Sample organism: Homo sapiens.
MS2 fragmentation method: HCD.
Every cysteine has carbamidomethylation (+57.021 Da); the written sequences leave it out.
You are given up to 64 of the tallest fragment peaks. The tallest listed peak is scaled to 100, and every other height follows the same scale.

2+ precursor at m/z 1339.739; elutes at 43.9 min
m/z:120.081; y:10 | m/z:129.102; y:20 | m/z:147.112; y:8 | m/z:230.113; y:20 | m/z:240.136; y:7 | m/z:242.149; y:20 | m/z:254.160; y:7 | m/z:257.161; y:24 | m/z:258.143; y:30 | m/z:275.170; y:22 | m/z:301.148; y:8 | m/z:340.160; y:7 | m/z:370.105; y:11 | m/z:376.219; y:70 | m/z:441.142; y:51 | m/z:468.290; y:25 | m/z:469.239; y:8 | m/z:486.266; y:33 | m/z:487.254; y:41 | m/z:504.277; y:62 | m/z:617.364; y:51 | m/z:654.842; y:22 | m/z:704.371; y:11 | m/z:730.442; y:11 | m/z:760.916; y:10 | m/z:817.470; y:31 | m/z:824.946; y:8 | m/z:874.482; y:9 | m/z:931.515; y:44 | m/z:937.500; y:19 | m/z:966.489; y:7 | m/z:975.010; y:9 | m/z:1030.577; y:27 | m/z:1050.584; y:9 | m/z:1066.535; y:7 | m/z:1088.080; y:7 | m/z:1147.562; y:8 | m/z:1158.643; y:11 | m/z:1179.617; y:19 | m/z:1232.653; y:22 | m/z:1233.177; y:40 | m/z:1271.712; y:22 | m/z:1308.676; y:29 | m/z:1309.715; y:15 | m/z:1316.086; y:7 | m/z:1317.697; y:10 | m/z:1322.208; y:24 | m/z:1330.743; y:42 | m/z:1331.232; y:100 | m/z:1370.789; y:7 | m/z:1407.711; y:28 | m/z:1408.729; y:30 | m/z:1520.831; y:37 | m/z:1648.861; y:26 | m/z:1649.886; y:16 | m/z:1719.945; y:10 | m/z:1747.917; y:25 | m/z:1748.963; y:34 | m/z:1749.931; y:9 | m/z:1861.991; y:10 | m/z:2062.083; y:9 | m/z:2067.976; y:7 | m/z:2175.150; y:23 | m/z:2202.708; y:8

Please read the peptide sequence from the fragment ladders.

Precursor m/z 1339.739, charge 2+, neutral mass 2677.463 Da.

The y-ion series, read from the C-terminus, with a start of 19.018 (water plus a proton):
y1 147.112: +128.094 = K
y2 275.170: +128.058 = Q
y3 376.219: +101.049 = T
y4 504.277: +128.058 = Q
y5 617.364: +113.087 = L/I
y6 730.442: +113.078 = L/I
y7 817.470: +87.028 = S
y8 931.515: +114.045 = N
y9 1030.577: +99.062 = V
y10 1158.643: +128.066 = Q
y11 1271.712: +113.069 = L/I
y12 1370.789: +99.077 = V
From the last y ion up to MH+: 1307.68 = residues not identified by this step

b ladder, starting at 1.007 for a proton, read from the N-terminus:
b? 468.290: +467.283 = residues not identified by this step
b? 937.500: +469.210 = residues not identified by this step
b? 1050.584: +113.084 = L/I
b? 1179.617: +129.033 = E
b? 1308.676: +129.059 = E
b? 1520.831: +212.155 = a gap that fits L/I + V (order open)
b? 1861.991: +341.160 = residues not identified by this step

Result: <gap 467.283><gap 469.210>LEEVLQVNSLLQTQK, incomplete where a mass is shown. L stands for leucine or isoleucine, which have the same mass.

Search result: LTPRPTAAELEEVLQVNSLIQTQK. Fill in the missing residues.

467.283 Da is LTPR, whose residues add up to 467.286.
469.210 Da is PTAAE, whose residues add up to 469.217.
Peptide mass: 2677.465 Da (calculated).

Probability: 99%
Ions assigned: {"y1-H2O": 129.102, "y1": 147.112, "int. QT": 230.113, "int. LQ": 242.149, "int. PR": 254.160, "y2-H2O": 257.161, "y2-NH3": 258.143, "y2": 275.170, "int. VNS": 301.148, "y3": 376.219, "b4": 468.290, "y4-H2O": 486.266, "y4-NH3": 487.254, "y4": 504.277, "y5": 617.364, "b12^2": 654.842, "b13^2": 704.371, "y6": 730.442, "b14^2": 760.916, "y7": 817.470, "b15^2": 824.946, "b16^2": 874.482, "y8": 931.515, "b9": 937.500, "b18-NH3^2": 966.489, "b18^2": 975.010, "y9": 1030.577, "b10": 1050.584, "b20^2": 1088.080, "y10": 1158.643, "b11": 1179.617, "y22^2": 1232.653, "y11": 1271.712, "b12": 1308.676, "precursor-H2O^2": 1330.743, "precursor-NH3^2": 1331.232, "y12": 1370.789, "b14": 1520.831, "b15": 1648.861, "a16": 1719.945, "b16": 1747.917, "b17": 1861.991, "b19": 2062.083, "b20": 2175.150}